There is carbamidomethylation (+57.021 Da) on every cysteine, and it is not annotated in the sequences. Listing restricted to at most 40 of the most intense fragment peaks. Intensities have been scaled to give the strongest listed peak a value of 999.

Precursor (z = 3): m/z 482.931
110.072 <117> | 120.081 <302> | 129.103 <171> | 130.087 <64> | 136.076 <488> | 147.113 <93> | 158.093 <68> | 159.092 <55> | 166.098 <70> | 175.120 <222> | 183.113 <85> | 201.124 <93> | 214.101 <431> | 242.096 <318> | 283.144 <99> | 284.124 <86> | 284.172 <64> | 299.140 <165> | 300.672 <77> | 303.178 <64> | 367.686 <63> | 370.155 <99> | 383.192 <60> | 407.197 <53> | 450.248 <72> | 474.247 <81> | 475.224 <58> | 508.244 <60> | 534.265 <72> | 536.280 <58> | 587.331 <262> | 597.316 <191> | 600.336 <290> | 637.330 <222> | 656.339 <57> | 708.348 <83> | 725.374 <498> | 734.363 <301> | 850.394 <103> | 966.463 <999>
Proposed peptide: RPGYLM(ox)LPADVAK
Certainty: 99%
Elemental formula: C65H107N17O18S; Monoisotopic mass: 1445.7701 Da; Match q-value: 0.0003
Identified fragments:
110.072 <117> (none) | 120.081 <302> (none) | 129.103 <171> (y1-H2O) | 130.087 <64> (y1-NH3) | 136.076 <488> (imm. Y) | 147.113 <93> (y1) | 158.093 <68> (none) | 159.092 <55> (none) | 166.098 <70> (none) | 175.120 <222> (none) | 183.113 <85> (none) | 201.124 <93> (y2-NH3) | 214.101 <431> (none) | 242.096 <318> (none) | 283.144 <99> (none) | 284.124 <86> (internal-PAD) | 284.172 <64> (none) | 299.140 <165> (none) | 300.672 <77> (y6^2) | 303.178 <64> (none) | 367.686 <63> (b6^2) | 370.155 <99> (none) | 383.192 <60> (internal-PADV) | 407.197 <53> (none) | 450.248 <72> (none) | 474.247 <81> (b4) | 475.224 <58> (none) | 508.244 <60> (none) | 534.265 <72> (none) | 536.280 <58> (none) | 587.331 <262> (b5) | 597.316 <191> (y11^2) | 600.336 <290> (y6) | 637.330 <222> (y12-NH3^2) | 656.339 <57> (none) | 708.348 <83> (none) | 725.374 <498> (none) | 734.363 <301> (b6) | 850.394 <103> (none) | 966.463 <999> (none)

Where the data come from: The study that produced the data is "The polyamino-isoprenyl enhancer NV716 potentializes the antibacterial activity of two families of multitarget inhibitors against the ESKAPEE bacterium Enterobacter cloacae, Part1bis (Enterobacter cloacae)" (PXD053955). Organism: Enterobacter cloacae. The digest was prepared with trypsin. The measurements were made on Q Exactive Plus. Fragment m/z values are singly charged equivalents where a charge could be assigned, and as recorded otherwise.